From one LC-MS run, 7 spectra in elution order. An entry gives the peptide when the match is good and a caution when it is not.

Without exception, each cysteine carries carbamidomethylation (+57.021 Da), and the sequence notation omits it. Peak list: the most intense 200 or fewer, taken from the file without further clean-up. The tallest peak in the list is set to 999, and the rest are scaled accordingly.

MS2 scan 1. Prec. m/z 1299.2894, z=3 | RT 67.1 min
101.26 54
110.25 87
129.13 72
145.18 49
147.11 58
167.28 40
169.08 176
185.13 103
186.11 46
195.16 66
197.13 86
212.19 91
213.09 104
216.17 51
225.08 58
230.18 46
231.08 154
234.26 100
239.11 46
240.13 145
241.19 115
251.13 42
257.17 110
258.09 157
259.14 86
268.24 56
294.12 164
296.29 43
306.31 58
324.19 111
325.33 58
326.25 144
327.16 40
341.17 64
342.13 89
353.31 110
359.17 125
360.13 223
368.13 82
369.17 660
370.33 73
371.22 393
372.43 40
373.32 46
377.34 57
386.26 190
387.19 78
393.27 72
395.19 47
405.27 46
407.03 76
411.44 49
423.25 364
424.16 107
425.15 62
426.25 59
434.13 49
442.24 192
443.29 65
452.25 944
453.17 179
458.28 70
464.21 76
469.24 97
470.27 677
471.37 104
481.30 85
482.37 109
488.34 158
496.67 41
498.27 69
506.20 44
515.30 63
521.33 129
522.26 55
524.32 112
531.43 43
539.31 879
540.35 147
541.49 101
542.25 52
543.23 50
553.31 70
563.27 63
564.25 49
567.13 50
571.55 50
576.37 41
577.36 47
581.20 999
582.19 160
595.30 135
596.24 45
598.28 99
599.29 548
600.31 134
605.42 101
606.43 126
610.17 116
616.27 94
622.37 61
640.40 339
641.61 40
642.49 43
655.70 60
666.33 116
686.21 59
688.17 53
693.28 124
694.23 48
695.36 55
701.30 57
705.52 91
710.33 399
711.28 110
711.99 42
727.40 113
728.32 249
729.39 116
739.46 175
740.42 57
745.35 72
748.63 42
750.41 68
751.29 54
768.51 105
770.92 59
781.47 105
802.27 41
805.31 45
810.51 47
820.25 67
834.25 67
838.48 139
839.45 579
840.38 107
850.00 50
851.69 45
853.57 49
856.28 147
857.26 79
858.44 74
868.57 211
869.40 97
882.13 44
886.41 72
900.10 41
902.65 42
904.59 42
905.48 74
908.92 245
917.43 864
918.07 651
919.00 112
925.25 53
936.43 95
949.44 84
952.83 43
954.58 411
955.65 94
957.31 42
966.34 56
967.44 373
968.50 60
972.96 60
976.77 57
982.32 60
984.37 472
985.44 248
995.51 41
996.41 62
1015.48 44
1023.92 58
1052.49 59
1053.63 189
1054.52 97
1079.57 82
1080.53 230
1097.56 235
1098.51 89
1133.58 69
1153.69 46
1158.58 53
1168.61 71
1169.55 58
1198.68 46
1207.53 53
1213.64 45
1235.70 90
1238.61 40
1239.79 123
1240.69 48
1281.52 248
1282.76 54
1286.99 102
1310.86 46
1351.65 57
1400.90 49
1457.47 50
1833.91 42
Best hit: no reliable match

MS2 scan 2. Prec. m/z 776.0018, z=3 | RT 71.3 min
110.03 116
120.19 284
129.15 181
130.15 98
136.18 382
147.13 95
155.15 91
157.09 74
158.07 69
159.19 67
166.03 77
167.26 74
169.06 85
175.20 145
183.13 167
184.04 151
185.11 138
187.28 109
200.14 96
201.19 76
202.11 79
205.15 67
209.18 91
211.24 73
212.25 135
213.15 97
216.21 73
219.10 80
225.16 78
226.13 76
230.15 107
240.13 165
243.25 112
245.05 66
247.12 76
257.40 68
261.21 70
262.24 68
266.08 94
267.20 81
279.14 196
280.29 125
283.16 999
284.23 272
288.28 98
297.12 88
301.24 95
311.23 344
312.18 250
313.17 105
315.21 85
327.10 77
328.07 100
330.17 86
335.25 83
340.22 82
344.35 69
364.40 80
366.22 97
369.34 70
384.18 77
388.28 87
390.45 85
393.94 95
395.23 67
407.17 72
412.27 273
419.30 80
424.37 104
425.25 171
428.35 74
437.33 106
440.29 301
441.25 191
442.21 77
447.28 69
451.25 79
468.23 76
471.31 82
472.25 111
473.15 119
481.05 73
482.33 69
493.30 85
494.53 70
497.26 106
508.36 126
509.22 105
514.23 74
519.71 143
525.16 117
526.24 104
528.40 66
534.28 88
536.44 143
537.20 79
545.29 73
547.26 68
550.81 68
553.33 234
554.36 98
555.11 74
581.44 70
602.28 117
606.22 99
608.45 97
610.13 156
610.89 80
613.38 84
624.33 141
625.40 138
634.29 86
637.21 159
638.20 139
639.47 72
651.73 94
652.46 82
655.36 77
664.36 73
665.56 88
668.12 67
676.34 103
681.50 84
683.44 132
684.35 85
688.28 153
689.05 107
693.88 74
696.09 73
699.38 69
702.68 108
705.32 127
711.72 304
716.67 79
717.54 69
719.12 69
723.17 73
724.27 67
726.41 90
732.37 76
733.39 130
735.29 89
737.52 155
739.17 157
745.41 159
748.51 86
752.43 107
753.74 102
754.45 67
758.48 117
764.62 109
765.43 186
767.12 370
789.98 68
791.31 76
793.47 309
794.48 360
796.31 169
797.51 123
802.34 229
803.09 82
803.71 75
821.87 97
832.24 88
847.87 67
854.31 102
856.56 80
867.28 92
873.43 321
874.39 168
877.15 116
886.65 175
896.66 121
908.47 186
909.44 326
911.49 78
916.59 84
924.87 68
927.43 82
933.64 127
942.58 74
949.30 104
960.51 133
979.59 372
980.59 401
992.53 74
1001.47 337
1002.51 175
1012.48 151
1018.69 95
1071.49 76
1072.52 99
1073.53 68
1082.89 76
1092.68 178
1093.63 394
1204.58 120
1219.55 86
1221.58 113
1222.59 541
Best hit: N(+0.98)PNDIELYM(+15.99)FAQANSEHCR [20%]; else NPN(+0.98)DIELYM(+15.99)FAQANSEHCR [20%]
Positional isomers that this scan does not fully resolve.
Explained peaks for the leading candidate: 110.03 -> imm H, 120.19 -> imm F, 136.18 -> imm Y, 175.20 -> y1, 327.10 -> b3, 335.25 -> y2, 472.25 -> y3, 688.28 -> y5, 765.43 -> y12 2+, 802.34 -> y6, 821.87 -> y13 2+, 873.43 -> y7, 874.39 -> y7 isotope, 886.65 -> y14 2+, 960.51 -> b8, 1001.47 -> y8, 1002.51 -> y8 isotope, 1072.52 -> y9, 1073.53 -> y9 isotope, 1219.55 -> y10

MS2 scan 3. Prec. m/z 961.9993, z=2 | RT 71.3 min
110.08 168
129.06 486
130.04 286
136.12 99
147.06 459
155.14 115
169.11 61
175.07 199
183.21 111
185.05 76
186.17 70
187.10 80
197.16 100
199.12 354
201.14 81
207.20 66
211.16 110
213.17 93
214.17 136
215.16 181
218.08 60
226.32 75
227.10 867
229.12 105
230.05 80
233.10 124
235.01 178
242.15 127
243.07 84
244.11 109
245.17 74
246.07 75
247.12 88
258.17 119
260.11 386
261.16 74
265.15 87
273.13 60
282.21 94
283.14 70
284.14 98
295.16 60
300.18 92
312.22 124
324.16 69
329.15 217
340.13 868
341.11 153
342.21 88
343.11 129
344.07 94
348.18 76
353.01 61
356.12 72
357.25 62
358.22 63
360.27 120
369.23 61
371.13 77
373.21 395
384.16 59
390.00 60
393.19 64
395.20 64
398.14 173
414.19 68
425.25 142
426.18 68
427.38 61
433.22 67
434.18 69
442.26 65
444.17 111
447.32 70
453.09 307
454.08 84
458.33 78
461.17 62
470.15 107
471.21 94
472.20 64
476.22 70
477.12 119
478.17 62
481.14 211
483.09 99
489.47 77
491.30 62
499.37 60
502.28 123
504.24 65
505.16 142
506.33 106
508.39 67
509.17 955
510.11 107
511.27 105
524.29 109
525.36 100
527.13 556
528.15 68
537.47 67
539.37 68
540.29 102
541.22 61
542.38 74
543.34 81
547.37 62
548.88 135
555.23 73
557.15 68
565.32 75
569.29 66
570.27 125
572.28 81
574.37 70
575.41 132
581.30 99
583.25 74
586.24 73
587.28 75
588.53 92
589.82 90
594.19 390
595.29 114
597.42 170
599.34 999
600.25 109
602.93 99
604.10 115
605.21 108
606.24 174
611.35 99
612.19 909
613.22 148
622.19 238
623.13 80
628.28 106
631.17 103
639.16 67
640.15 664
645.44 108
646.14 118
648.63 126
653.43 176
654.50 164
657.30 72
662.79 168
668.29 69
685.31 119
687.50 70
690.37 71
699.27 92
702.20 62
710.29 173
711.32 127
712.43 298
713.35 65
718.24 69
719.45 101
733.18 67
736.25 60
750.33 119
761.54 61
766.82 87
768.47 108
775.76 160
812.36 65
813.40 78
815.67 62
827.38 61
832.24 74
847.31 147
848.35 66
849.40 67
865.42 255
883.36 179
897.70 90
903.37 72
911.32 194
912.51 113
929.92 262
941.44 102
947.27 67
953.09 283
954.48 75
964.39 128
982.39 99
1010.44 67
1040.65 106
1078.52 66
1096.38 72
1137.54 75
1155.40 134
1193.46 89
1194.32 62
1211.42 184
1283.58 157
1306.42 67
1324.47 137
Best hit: EYD(-18.01)HIKDVNDLPELLK [55%]; else E(-18.01)YDHIKDVNDLPELLK [35%]
Positional isomers that this scan does not fully resolve.
Explained peaks for the leading candidate: 110.08 -> imm H, 129.06 -> y1-H2O, 136.12 -> imm Y, 147.06 -> y1, 242.15 -> y2-H2O, 260.11 -> y2, 265.15 -> a2, 373.21 -> y3, 390.00 -> b3, 502.28 -> y4, 509.17 -> b4-H2O, 510.11 -> b4-H2O isotope, 527.13 -> b4, 528.15 -> b4 isotope, 581.30 -> y5-H2O, 599.34 -> y5, 600.25 -> y5 isotope, 612.19 -> a5, 622.19 -> b5-H2O, 623.13 -> b5-H2O isotope, 640.15 -> b5, 712.43 -> y6, 713.35 -> y6 isotope, 750.33 -> b6-H2O, 827.38 -> y7, 865.42 -> b7-H2O, 883.36 -> b7, 941.44 -> y8, 953.09 -> precursor-H2O 2+, 964.39 -> b8-H2O, 982.39 -> b8, 1040.65 -> y9, 1078.52 -> b9-H2O, 1096.38 -> b9, 1137.54 -> y10-H2O, 1193.46 -> b10-H2O, 1194.32 -> b10-H2O isotope, 1211.42 -> b10, 1283.58 -> y11, 1324.47 -> b11

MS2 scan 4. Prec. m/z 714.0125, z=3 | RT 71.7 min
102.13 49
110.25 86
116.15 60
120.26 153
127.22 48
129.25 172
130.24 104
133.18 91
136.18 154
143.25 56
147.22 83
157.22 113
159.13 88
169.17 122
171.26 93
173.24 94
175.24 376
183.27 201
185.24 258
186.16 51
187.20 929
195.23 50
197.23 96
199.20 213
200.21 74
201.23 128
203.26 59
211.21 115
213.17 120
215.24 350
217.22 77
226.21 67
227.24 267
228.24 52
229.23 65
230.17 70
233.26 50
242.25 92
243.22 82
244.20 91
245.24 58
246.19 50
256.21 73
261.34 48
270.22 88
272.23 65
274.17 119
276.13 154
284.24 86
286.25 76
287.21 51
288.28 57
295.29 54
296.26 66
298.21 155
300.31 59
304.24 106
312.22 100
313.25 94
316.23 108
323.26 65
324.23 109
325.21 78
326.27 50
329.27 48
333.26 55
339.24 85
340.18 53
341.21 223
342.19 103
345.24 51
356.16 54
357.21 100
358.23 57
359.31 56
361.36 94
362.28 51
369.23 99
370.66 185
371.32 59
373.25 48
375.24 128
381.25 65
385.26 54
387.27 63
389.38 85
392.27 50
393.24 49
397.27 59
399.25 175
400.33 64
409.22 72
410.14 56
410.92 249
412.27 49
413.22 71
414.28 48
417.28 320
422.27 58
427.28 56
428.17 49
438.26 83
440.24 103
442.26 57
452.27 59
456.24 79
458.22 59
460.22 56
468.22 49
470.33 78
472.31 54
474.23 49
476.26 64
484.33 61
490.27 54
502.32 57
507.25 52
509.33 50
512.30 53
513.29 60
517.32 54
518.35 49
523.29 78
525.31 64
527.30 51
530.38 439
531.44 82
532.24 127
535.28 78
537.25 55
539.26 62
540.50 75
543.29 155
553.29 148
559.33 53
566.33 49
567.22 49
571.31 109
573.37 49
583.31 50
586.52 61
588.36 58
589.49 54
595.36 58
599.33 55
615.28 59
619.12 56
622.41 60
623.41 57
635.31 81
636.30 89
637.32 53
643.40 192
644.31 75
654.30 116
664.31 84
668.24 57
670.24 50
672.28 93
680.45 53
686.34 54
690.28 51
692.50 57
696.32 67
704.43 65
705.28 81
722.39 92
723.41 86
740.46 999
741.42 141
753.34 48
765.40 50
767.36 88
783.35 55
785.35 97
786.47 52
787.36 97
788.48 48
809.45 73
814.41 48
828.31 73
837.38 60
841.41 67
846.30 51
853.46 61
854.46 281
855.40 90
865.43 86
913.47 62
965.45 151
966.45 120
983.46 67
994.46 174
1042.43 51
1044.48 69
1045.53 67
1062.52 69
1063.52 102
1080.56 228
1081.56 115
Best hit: DVTT(-18.01)GDTLCDPENPIILER [55%]; else DVTTGD(-18.01)TLCDPENPIILER [15%]; else DVT(-18.01)TGDTLCDPENPIILER [10%]
Positional isomers that this scan does not fully resolve.
Explained peaks for the leading candidate: 175.24 -> y1, 187.20 -> a2, 215.24 -> b2, 298.21 -> b3-H2O, 304.24 -> y2, 316.23 -> b3, 399.25 -> b4, 400.33 -> b4 isotope, 417.28 -> y3, 438.26 -> b5-H2O, 456.24 -> b5, 530.38 -> y4, 531.44 -> y4 isotope, 543.29 -> a6, 553.29 -> b6-H2O, 571.31 -> b6, 643.40 -> y5, 644.31 -> y5 isotope, 654.30 -> b7-H2O, 672.28 -> b7, 740.46 -> y6, 741.42 -> y6 isotope, 767.36 -> b8-H2O, 785.35 -> b8, 786.47 -> b8 isotope, 854.46 -> y7, 855.40 -> y7 isotope, 1080.56 -> y9, 1081.56 -> y9 isotope

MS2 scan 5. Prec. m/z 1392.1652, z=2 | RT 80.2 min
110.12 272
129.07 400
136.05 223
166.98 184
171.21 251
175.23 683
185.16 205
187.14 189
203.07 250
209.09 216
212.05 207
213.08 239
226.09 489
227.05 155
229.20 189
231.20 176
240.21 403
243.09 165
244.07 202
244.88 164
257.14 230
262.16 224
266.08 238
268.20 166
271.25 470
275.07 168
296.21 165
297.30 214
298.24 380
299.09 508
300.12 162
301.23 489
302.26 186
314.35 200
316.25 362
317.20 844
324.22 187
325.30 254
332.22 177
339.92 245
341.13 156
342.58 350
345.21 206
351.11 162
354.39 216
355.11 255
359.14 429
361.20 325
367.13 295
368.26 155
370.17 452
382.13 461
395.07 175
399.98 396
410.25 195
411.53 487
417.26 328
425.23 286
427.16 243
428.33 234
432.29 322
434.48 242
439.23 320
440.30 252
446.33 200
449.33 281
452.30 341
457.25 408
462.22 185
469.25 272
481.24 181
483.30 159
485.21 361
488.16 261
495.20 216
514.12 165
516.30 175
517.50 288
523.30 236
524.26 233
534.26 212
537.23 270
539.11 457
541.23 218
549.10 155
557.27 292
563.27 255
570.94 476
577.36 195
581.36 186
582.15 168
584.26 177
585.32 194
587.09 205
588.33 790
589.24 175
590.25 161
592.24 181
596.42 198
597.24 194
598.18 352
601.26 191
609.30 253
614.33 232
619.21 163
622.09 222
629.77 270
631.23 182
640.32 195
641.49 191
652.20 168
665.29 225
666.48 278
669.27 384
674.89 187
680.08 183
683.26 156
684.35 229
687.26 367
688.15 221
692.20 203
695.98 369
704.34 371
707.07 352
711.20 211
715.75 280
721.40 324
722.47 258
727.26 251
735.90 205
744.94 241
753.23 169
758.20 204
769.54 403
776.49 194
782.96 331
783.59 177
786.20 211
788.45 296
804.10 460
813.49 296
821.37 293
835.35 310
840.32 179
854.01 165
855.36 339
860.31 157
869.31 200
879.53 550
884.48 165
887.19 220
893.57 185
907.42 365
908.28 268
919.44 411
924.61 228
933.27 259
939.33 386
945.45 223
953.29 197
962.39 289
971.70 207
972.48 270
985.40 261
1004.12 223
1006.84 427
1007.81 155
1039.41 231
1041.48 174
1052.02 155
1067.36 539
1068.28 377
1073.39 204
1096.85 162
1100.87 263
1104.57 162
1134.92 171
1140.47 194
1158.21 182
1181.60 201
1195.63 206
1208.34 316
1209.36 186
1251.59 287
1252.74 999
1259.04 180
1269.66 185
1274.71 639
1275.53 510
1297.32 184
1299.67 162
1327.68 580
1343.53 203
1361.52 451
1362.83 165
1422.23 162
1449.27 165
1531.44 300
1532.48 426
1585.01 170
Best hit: AGGLAVDDAHCLAGLSPEEMTVAAEAAR as its M+1 isotope [99%]
Explained peaks: 110.12 -> imm H, 129.07 -> b2, 175.23 -> y1, 299.09 -> b4, 317.20 -> y3, 370.17 -> b5, 446.33 -> y4, 469.25 -> b6, 584.26 -> b7, 588.33 -> y6, 589.24 -> y6 isotope, 687.26 -> y7, 788.45 -> y8, 907.42 -> b10, 908.28 -> b10 isotope, 919.44 -> y9, 1067.36 -> b11, 1068.28 -> b11 isotope, 1251.59 -> b13, 1274.71 -> y12, 1275.53 -> y12 isotope, 1327.68 -> y26 2+, 1361.52 -> y13, 1531.44 -> y15

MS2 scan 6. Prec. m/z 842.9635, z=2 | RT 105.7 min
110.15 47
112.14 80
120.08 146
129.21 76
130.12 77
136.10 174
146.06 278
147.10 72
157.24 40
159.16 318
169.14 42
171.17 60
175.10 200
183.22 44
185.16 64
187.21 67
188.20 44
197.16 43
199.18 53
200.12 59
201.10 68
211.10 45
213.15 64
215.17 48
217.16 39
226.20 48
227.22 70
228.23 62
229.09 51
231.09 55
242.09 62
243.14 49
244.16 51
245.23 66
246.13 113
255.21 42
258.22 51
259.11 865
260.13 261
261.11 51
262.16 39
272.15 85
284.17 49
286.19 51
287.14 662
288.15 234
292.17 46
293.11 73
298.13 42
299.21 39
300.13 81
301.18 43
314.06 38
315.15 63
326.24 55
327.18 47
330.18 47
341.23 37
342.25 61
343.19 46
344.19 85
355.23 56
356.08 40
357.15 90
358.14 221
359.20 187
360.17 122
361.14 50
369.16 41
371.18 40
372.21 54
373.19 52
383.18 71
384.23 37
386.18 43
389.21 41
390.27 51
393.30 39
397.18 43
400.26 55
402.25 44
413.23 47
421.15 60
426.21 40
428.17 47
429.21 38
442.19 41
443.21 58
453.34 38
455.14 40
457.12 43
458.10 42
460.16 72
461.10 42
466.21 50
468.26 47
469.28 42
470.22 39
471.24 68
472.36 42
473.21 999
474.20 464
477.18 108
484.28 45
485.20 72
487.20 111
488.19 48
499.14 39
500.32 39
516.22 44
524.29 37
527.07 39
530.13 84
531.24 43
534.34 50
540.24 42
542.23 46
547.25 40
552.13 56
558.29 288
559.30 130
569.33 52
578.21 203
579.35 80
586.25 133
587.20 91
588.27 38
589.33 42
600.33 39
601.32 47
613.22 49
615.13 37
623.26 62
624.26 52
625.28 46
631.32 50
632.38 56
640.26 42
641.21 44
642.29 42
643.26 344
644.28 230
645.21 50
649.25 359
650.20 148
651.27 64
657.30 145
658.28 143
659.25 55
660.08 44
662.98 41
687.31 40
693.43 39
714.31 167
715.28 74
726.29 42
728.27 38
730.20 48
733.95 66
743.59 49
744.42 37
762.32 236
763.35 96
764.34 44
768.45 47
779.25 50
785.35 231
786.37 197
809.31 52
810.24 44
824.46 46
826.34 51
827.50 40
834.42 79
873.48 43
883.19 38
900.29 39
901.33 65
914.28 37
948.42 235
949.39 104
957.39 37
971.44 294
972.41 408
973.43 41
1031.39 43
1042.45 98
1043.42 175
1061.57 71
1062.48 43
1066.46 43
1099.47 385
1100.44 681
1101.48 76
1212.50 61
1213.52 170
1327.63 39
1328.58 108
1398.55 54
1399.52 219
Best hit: (+26.02)-IFADLGAWQVAQLAR [90%]
Explained peaks: 112.14 -> a1, 120.08 -> imm F, 159.16 -> imm W, 175.10 -> y1, 246.13 -> y2, 259.11 -> a2, 287.14 -> b2, 330.18 -> a3, 358.14 -> b3, 359.20 -> y3, 455.14 -> b4-H2O, 473.21 -> b4, 487.20 -> y4, 488.19 -> y4 isotope, 540.24 -> y5-H2O, 558.29 -> y5, 559.30 -> y5 isotope, 586.25 -> b5, 643.26 -> b6, 657.30 -> y6, 714.31 -> b7, 715.28 -> b7 isotope, 785.35 -> y7, 971.44 -> y8, 1042.45 -> y9, 1099.47 -> y10, 1327.63 -> y12

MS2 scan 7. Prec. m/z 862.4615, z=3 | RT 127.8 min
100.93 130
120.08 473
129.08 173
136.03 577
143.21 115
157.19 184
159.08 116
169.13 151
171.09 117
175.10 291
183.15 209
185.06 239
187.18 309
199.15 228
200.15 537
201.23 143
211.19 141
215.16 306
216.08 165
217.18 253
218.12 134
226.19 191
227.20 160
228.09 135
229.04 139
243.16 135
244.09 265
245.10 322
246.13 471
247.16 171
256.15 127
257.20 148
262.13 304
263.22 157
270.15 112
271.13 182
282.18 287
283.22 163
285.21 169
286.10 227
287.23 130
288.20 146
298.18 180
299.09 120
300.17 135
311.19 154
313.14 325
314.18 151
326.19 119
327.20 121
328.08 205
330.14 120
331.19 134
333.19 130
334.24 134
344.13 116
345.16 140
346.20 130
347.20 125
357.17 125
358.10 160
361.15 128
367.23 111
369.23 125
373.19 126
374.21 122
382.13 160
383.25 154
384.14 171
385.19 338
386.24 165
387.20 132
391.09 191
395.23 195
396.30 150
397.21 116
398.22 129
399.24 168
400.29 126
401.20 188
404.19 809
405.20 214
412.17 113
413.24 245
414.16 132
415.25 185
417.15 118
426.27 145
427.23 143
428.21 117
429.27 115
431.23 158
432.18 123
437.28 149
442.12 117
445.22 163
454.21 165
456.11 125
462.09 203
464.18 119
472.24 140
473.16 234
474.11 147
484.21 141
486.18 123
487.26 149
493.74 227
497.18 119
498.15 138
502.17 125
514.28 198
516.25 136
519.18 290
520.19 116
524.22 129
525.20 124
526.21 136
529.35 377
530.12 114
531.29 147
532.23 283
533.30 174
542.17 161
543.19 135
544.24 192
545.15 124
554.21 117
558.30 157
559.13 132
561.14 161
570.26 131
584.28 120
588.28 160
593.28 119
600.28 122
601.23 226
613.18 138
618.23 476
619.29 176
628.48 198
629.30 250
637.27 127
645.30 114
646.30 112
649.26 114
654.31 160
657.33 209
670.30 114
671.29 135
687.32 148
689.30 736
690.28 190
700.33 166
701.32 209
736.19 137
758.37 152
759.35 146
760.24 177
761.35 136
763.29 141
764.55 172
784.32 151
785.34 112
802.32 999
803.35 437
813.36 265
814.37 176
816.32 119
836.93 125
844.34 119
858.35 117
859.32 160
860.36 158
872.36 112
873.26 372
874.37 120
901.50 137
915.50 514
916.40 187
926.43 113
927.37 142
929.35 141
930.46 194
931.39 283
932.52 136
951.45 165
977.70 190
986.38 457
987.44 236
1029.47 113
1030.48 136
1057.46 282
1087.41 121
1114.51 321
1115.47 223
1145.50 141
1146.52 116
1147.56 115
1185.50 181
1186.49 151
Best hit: ITPFLDDVDALAQAGAAIIAVDGTAR as its M+1 isotope [99%]
Explained peaks: 120.08 -> imm F, 175.10 -> y1, 187.18 -> a2, 215.16 -> b2, 246.13 -> y2, 404.19 -> y4, 405.20 -> y4 isotope, 519.18 -> y5, 520.19 -> y5 isotope, 529.35 -> y11 2+, 593.28 -> y13 2+, 618.23 -> y6, 619.29 -> y6 isotope, 657.33 -> y14 2+, 687.32 -> b6, 689.30 -> y7, 690.28 -> y7 isotope, 700.33 -> b13 2+, 802.32 -> b7 or y8, 901.50 -> b8, 915.50 -> y9, 916.40 -> y9 isotope, 986.38 -> y10, 987.44 -> y10 isotope, 1057.46 -> y11, 1087.41 -> b10, 1114.51 -> y12, 1115.47 -> y12 isotope

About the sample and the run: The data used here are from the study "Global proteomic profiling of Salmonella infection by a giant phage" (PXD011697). This one is from Salmonella phage SPN3US. Sample conditions: material: cells; medium: M9CA medium with glucose. The sample was digested using trypsin. Spectrometer: Orbitrap Fusion Lumos. MS2 resolution: low (0.5 m/z tolerance).